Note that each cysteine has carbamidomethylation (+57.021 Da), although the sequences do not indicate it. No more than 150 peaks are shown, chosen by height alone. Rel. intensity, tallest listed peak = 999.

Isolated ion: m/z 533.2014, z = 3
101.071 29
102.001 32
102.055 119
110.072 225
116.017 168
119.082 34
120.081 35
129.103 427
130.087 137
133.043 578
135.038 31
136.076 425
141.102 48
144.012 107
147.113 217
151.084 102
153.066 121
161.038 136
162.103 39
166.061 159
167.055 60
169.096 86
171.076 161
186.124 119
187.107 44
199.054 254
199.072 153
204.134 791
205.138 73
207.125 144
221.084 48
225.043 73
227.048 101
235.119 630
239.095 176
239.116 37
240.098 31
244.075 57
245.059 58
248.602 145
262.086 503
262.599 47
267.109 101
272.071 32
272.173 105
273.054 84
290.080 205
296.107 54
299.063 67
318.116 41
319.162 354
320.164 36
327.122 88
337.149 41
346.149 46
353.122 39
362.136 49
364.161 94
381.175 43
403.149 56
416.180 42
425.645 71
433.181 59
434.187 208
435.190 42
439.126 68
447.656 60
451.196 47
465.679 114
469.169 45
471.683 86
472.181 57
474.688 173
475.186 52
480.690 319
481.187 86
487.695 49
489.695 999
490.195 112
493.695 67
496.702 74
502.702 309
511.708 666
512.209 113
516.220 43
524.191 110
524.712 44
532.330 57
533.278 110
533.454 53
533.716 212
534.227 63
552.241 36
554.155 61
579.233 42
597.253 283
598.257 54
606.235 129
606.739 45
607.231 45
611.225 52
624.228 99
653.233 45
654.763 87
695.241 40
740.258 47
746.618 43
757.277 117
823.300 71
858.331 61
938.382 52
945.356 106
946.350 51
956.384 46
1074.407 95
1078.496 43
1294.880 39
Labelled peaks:
147.113: y1
204.134: y2
319.162: y3
434.187: y4
597.253: y5
757.277: y6
858.331: y7
945.356: y8
1074.407: y9
606.235: y10++
654.763: y11++
290.080: b2
524.191: b4
262.599: b4++
653.233: b5
327.122: b5++
740.258: b6
129.103: y1-H2O
130.087: y1-NH3
186.124: y2-H2O
187.107: y2-NH3
416.180: y4-H2O
579.233: y5-H2O
272.071: b2-H2O
318.116: b5-H2O++
823.300: b7-H2O
133.043: a1
262.086: a2
346.149: internal-EPH-H2O
364.161: internal-EPH
439.126: internal-CYD
451.196: internal-PHES
552.241: internal-PHEST
554.155: internal-CYDD
102.055: imm E
110.072: imm H
136.076: imm Y
205.138: y2 13C
320.164: y3 13C
435.190: y4 13C
598.257: y5 13C
606.739: y10++ 13C
Ranked matches:
1. CEPHESTCYDDGK (secure, 99%)
Calculated mass: 1596.5821 Da; Precursor error: +0.2 ppm; Backbone bonds with an ion: 11 of 12; Measured neutral mass: 1596.582 Da

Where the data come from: Source organism: Salmo salar. Sample details: material: blood serum. Protease used: trypsin. Setup: Q Exactive, HCD.